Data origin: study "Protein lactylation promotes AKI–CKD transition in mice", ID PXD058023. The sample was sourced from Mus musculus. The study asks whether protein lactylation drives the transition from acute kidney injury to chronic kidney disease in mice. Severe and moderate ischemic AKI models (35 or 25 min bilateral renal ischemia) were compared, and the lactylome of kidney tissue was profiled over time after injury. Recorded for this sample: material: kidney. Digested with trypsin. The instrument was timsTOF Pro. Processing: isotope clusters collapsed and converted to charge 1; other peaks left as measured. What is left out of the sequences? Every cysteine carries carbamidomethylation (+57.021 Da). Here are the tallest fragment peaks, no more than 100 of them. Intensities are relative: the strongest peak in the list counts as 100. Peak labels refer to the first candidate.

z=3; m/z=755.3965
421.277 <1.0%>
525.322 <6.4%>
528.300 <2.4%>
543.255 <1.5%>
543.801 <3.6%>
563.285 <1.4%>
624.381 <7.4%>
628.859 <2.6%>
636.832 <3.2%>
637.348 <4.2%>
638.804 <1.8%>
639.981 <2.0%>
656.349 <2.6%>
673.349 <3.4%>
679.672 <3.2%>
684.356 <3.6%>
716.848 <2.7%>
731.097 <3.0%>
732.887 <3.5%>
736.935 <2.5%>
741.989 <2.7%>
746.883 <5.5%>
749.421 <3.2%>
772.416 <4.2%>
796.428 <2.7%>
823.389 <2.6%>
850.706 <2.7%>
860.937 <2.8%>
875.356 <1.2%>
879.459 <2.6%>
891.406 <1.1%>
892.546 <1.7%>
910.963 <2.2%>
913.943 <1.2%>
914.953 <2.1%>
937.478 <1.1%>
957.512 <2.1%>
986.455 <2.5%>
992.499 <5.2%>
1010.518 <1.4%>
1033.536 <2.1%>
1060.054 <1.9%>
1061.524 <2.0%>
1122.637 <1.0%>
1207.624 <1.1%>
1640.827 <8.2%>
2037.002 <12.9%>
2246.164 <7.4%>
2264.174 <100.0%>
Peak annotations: 421.28: b4-NH3, 624.38: b5, 636.83: b11++, 656.35: b12-H2O++, 673.35: y5, 679.67: y17+++, 746.88: b13++, 772.42: y6, 796.43: b14++, 910.96: b16++, 913.94: y15++, 992.50: y8, 1010.52: y17-NH3++, 1061.52: y9-H2O, 1640.83: y14, 2037.00: y17, 2264.17: precursor
Peptide candidates:
1. VKPIWPIGM[Oxidation]FSGYVDNPK[Lactyl]K (confidence 30%)
2. VKPIWPIGM[Oxidation]FSGYVDNPKK[Lactyl] (confidence 10%)
The peaks do not settle the modification site.
Precursor neutral mass: 2263.168 Da